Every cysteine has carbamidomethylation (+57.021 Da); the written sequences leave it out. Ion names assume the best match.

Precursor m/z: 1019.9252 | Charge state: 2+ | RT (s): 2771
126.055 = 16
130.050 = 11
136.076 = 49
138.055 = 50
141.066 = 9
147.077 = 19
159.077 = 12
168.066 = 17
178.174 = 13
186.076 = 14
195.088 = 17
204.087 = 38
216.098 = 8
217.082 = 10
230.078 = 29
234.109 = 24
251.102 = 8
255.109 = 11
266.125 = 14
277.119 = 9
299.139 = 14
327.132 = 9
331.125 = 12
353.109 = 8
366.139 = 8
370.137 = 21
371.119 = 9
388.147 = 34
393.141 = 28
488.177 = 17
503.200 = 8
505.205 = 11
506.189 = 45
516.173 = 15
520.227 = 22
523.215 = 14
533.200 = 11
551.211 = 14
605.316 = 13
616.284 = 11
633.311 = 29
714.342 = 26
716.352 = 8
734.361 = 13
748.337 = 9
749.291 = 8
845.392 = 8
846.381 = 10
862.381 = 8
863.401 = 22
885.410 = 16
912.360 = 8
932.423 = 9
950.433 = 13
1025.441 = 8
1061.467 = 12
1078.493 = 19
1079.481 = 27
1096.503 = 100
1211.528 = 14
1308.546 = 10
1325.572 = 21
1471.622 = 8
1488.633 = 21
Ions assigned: [(147.077, "y1 +Q"), (234.109, "y2 +S"), (714.342, "y6"), (885.410, "y8 +GN"), (1096.503, "y10 +PN"), (1211.528, "y11 +D"), (1325.572, "y12 +N"), (1488.633, "y13 +Y"), (159.077, "b2 +GT"), (388.147, "b4 +ND"), (551.211, "b5 +Y"), (130.050, "y1-17"), (216.098, "y2-18"), (217.082, "y2-17"), (1078.493, "y10-18"), (1079.481, "y10-17"), (1308.546, "y12-17"), (1471.622, "y13-17"), (141.066, "b2-18"), (255.109, "b3-18"), (370.137, "b4-18"), (371.119, "b4-17"), (533.200, "b5-18"), (523.215, "a5"), (230.078, "ND internal"), (299.139, "YY-28 internal"), (327.132, "YY internal"), (331.125, "TND internal"), (393.141, "NDY internal"), (520.227, "PNGNH internal"), (633.311, "PNGNHL internal"), (136.076, "Y immonium")]
Candidate: GTNDYYNDPNGNHLTESQ
Assignment confidence: almost certain, 99%
PTMs: none
Chemical formula: C84H119N25O35
Error: +2.8 ppm
Order taken from the database: G1-T2, N3-D4, P9-N10, G11-N12, H13-E16

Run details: The enzyme used for digestion was trypsin. MS instrument: Orbitrap Fusion Lumos | fragmentation: HCD.